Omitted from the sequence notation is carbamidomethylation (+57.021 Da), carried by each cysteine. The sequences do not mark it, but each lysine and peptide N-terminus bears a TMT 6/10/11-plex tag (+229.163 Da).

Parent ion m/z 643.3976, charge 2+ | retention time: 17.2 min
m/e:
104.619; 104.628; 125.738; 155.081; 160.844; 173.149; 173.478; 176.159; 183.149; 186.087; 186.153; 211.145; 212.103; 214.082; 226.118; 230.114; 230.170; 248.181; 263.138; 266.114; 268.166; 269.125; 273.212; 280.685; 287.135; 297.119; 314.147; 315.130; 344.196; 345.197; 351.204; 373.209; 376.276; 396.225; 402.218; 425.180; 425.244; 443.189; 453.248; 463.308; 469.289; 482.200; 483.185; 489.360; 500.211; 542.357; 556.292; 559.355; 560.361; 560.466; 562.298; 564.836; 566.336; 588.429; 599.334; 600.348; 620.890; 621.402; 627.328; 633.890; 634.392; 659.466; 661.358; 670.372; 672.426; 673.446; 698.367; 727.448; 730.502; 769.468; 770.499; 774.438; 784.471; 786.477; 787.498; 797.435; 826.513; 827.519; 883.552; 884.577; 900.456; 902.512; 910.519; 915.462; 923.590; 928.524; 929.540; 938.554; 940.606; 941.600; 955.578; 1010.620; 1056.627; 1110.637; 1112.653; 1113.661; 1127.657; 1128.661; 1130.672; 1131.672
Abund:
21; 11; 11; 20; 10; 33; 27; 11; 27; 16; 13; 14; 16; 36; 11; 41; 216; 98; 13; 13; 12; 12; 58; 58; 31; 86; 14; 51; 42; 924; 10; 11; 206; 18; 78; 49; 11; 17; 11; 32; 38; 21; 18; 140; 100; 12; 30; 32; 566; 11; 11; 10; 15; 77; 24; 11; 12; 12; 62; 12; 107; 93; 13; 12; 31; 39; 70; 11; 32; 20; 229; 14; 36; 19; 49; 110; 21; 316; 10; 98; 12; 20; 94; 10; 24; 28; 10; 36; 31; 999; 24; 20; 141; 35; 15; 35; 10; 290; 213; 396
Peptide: DGPQAVIK
Chance of being right: 0.60
Other contenders: DGPAQVIK - 0.10; another sequence or form - 0.30
Annotated peaks (first sequence): y1 = 376.276 | y2 = 489.360 | y3 = 588.429 | y4 = 659.466 | y6 = 884.577 | y7 = 941.600 | b1 = 345.197 | b2 = 402.218 | b4 = 627.328 | b5 = 698.367 | b6 = 797.435 | b7 = 910.519 | y5-NH3 = 770.499 | a4 = 599.334 | a5 = 670.372 | parent-H2O++ = 634.392 | int(GP) = 155.081 | int(PQ) = 226.118 | int(PQAV) = 396.225 | cleaved tag = 230.170

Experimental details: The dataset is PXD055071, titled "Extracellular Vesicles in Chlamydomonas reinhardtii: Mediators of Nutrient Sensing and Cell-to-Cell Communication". The sample was obtained from Chlamydomonas reinhardtii. Experimental condition: material: extracellular vesicles from culture medium. The digesting enzyme was trypsin. Acquired on Orbitrap Fusion with HCD.